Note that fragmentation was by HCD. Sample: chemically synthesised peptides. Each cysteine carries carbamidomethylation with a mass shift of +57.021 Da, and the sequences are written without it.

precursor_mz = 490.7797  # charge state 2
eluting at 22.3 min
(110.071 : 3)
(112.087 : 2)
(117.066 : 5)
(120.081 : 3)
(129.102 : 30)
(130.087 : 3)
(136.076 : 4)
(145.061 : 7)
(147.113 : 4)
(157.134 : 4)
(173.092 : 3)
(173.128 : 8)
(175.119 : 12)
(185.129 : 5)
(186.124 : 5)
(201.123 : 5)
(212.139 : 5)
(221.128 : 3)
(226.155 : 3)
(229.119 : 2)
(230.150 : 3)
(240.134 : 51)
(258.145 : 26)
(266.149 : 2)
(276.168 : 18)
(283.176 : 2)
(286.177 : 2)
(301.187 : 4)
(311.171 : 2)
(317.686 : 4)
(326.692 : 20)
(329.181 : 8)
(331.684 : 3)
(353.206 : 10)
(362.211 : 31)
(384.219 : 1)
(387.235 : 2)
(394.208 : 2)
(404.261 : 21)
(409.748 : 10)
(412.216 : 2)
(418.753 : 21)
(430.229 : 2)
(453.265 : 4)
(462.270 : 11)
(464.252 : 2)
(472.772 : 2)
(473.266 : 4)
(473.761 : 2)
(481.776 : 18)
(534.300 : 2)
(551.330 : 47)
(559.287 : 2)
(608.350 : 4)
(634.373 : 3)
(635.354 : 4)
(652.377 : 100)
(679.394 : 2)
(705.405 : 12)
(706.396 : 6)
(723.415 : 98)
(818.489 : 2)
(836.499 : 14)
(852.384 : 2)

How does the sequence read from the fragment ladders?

The neutral mass of the precursor (m/z 490.7797, 2+) is 979.545 Da.

y ions in order from the C-terminus, measured from water plus a proton (19.018):
y1 175.119: +156.101 = R
y2 276.168: +101.049 = T
y3 404.261: +128.093 = K
y4 551.330: +147.069 = F
y5 652.377: +101.047 = T
y6 723.415: +71.038 = A
y7 836.499: +113.084 = L/I
From the last y ion to the whole peptide (MH+): 144.05 = perhaps G + S (order unknown)

The b-ion series, read from the N-terminus, with a start of 1.007 (one proton):
b2 145.061: +144.054 = perhaps G + S (order unknown)
b3 258.145: +113.084 = L/I
b4 329.181: +71.036 = A
b5 430.229: +101.048 = T

That gives <144.054>LATFKTR; these steps do not settle the rest. L is written for L/I.

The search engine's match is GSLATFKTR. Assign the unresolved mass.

GS weighs 144.053, for the gap of 144.054.
Whole peptide: calculated 979.545 Da, measured 979.545.

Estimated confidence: almost certain, 99%
Peaks accounted for:
R-NH3 immonium 112.087
a2 117.066
F immonium 120.081
b2 145.061
int LA-CO 157.134
int AT 173.092
int SL-CO 173.128
y1 175.119
int LA 185.129
int SL 201.123
a3 230.150
b3-H2O 240.134
b3 258.145
y2 276.168
int LAT 286.177
a4 301.187
b4-H2O 311.171
y5-H2O²⁺ 317.686
y5²⁺ 326.692
b4 329.181
y6²⁺ 362.211
y3-NH3 387.235
y3 404.261
y7-H2O²⁺ 409.748
b5-H2O 412.216
y7²⁺ 418.753
b5 430.229
y8-H2O²⁺ 453.265
y8²⁺ 462.270
precursor-H2O²⁺ 481.776
y4-NH3 534.300
y4 551.330
b6-H2O 559.287
y5-H2O 634.373
y5-NH3 635.354
y5 652.377
y6 723.415
y7-H2O 818.489
y7 836.499